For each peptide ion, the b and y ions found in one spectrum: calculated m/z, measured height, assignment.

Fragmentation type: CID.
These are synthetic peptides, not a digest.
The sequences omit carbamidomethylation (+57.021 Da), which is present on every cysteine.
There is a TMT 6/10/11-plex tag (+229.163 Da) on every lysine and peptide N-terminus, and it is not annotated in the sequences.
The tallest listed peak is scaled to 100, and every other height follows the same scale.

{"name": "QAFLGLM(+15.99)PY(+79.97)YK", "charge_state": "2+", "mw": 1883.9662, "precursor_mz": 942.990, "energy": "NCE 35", "peaks": [[1527.752, 6, "y10"], [1509.705, 5, "b10"], [1456.715, 6, "y9"], [1346.642, 2, "b9"], [1309.646, 10, "y8"], [1196.562, 26, "y7"], [1139.541, 6, "y6"], [1026.457, 20, "y5"], [1006.559, 56, "b7"], [879.422, 100, "y4"], [859.524, 61, "b6"], [782.369, 2, "y3"], [746.440, 19, "b5"], [689.418, 39, "b4"], [576.334, 30, "b3"], [539.339, 5, "y2"], [429.266, 15, "b2"], [376.276, 10, "y1"], [358.229, 12, "b1"]]}

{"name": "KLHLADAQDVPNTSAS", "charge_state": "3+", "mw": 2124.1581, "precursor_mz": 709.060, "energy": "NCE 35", "peaks": [[975.046, 4, "b14 2+"], [931.530, 10, "b13 2+"], [881.007, 14, "b12 2+"], [775.459, 100, "b10 2+"], [725.925, 22, "b9 2+"], [675.331, 4, "y7"], [668.411, 61, "b8 2+"], [576.262, 51, "y6"], [568.863, 4, "b6 2+"], [365.167, 2, "y4"]]}

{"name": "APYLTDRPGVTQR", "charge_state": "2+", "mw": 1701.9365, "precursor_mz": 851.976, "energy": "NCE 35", "peaks": [[1528.832, 12, "b12"], [1402.744, 6, "y12"], [1400.774, 2, "b11"], [1299.726, 2, "b10"], [1143.636, 1, "b8"], [1142.628, 2, "y10"], [1046.583, 12, "b7"], [1029.544, 2, "y9"], [928.496, 2, "y8"], [890.482, 100, "b6"], [813.469, 70, "y7"], [775.455, 8, "b5"], [764.920, 17, "b12 2+"], [701.875, 20, "y12 2+"], [700.890, 2, "b11 2+"], [674.407, 5, "b4"], [657.368, 44, "y6"], [653.349, 1, "y11 2+"], [650.367, 1, "b10 2+"], [572.322, 2, "b8 2+"], [561.323, 5, "b3"], [560.315, 3, "y5"], [503.294, 1, "y4"], [407.238, 2, "y7 2+"], [301.207, 11, "b1"]]}

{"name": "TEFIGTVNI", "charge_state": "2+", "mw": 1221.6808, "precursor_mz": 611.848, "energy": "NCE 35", "peaks": [[1091.593, 5, "b8"], [977.551, 100, "b7"], [878.482, 34, "b6"], [777.434, 7, "b5"], [763.435, 2, "y7"], [720.413, 35, "b4"], [607.329, 2, "b3"], [503.282, 15, "y5"], [460.260, 9, "b2"], [446.261, 2, "y4"], [345.213, 9, "y3"], [331.218, 1, "b1"], [246.145, 41, "y2"]]}

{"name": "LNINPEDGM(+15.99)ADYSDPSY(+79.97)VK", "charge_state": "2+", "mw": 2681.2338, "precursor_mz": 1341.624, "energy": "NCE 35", "peaks": [[1998.824, 5, "y15"], [1901.771, 2, "y14"], [1780.790, 47, "b14"], [1772.729, 3, "y13"], [1665.763, 3, "b13"], [1657.702, 33, "y12"], [1578.731, 5, "b12"], [1453.645, 4, "y10"], [1415.667, 18, "b11"], [1382.608, 4, "y9"], [1300.641, 23, "b10"], [1267.581, 25, "y8"], [1229.603, 4, "b9"], [1170.501, 2, "y18 2+"], [1104.518, 6, "y7"], [1082.568, 4, "b8"], [1025.547, 94, "b7"], [1017.486, 5, "y6"], [999.916, 3, "y15 2+"], [910.520, 7, "b6"], [902.459, 100, "y5"], [805.406, 4, "y4"], [718.374, 2, "y3"], [684.424, 22, "b4"], [570.381, 6, "b3"], [475.344, 3, "y2"], [457.297, 5, "b2"], [376.276, 2, "y1"]]}